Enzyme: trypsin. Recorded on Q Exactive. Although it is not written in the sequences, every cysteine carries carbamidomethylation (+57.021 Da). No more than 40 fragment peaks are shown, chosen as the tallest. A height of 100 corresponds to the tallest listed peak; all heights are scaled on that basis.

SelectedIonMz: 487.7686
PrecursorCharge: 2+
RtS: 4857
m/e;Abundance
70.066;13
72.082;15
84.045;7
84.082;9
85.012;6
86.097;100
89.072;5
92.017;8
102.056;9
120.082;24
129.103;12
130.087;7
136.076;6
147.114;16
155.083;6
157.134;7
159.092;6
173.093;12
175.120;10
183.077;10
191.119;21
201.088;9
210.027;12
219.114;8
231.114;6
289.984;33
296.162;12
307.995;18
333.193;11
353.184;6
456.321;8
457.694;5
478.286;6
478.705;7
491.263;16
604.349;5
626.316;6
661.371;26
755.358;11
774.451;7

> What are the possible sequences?
EALGLSAWK (confident)

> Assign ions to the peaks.
  84.045 Imm-E-H2O
  84.082 Imm-K-NH3
  86.097 Imm-L/I
  102.056 a1
  129.103 y1-H2O
  130.087 y1-NH3
  147.114 y1
  159.092 Imm-W
  173.093 a2
  183.077 b2-H2O
  201.088 b2
  296.162 b3-H2O
  333.193 y2
  353.184 b4-H2O
  491.263 y4
  604.349 y5
  661.371 y6
  774.451 y7

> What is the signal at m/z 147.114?
mz=147.114; ion=y1; description=the last residue (K), charge 1+